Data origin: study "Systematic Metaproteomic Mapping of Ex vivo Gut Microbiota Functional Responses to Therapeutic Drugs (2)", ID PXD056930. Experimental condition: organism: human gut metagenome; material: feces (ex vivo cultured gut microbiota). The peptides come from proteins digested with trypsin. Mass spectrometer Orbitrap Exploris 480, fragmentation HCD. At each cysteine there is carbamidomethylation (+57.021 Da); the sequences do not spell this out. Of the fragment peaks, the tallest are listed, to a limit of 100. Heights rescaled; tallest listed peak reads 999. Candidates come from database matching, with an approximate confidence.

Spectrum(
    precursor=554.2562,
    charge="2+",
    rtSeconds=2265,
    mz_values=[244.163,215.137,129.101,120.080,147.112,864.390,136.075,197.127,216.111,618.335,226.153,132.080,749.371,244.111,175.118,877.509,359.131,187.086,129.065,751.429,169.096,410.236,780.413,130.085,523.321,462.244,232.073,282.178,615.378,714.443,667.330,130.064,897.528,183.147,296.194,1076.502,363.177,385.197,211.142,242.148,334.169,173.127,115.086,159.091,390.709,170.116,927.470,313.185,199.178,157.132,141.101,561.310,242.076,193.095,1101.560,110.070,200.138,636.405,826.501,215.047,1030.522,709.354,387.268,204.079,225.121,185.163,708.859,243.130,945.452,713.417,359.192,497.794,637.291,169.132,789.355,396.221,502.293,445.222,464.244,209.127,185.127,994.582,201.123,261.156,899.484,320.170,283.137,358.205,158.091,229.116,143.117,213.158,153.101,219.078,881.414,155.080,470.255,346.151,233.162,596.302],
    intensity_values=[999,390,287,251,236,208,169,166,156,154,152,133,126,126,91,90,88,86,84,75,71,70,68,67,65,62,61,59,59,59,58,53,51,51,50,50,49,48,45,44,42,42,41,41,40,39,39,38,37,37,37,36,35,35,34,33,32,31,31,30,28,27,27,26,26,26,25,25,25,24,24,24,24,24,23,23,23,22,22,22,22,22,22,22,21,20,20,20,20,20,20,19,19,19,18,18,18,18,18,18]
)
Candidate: GWDMGVVGMR
Certainty: 99%
Mods: none; Theoretical neutral mass: 1106.5001 Da; Precursor error: -2.1 ppm; Observed mass: 1106.498 Da; Residues whose order the peaks leave open: G1-W2, G8-M9
Assignments: 864.390 (y8); 216.111 (a2); 618.335 (y6); 749.371 (y7); 175.118 (y1); 359.131 (b3); 462.244 (y4); 363.177 (y3); 159.091 (W immonium); 561.310 (y5); 445.222 (y4-NH3); 158.091 (y1-NH3); 346.151 (y3-NH3)
Another precursor seems to contribute: IPALQIIDPK/2 at m/z 554.34, with 147.112 (y1); 211.142 (b2); 244.163 (y2); 282.178 (b3); 359.192 (y3); 523.321 (b5); 636.405 (b6); 713.417 (y6); 897.528 (y8); 994.582 (y9)